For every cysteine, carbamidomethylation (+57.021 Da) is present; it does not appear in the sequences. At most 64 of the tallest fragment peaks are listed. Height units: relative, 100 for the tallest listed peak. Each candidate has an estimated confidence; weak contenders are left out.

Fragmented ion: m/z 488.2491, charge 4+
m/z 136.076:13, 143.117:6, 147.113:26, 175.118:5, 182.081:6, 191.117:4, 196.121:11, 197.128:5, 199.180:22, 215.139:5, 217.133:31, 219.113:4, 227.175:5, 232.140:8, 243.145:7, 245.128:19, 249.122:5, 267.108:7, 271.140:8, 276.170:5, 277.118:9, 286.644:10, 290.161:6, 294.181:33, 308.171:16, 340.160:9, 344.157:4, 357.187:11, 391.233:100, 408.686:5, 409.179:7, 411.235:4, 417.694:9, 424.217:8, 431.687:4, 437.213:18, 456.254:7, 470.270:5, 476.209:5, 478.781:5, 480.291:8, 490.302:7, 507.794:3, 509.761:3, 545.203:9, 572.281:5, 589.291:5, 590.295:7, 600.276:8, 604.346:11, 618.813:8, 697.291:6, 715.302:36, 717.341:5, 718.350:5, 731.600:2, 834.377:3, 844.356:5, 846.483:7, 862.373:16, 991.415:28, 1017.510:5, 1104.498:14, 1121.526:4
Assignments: imm. Y at 136.08, a(2) at 143.12, y(1) at 147.11, y(3)^2 at 196.12, internal VP at 197.13, internal PF-CO at 217.13, b(4)^2 at 219.11, internal PF at 245.13, internal FE-CO at 249.12, internal HE at 267.11, y(2)-H2O at 276.17, internal FE at 277.12, b(3)-H2O at 290.16, y(2) at 294.18, b(3) at 308.17, internal K(+114.04)N at 357.19, y(3) at 391.23, b(7)^2 at 431.69, b(4) at 437.21, internal K(+114.04)NV at 456.25, internal IK(+114.04)N at 470.27, y(7)^2 at 480.29, y(4) at 490.30, a(5) at 572.28, b(5) at 600.28, y(5) at 604.35, b(6)-H2O at 697.29, b(6) at 715.30, a(7) at 834.38, b(7)-H2O at 844.36, y(6) at 846.48, b(7) at 862.37, b(8) at 991.42, b(9) at 1104.50
Interpretation: GIHEYDFEIK(+114.04)NVPFK, 99%
Molecular formula: C91H132N22O26; Theoretical neutral mass: 1948.9683 Da; Precursor mass error: -0.5 ppm; Matched intensity: 72%; Bonds covered: 12 of 14; Protein: Guanine nucleotide-binding protein subunit alpha-13 (Gna13, P27601); Taxon: Mus musculus; Observed mass: 1948.967 Da

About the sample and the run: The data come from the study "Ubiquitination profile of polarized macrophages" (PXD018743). The sample was obtained from Mus musculus. Experimental condition: material: macrophages; treatment: vehicle (PBS); extract: K-ε-GG ubiquitin remnant peptide enrichment. The digest was prepared with trypsin. Mass spectrometer Q Exactive, fragmentation HCD.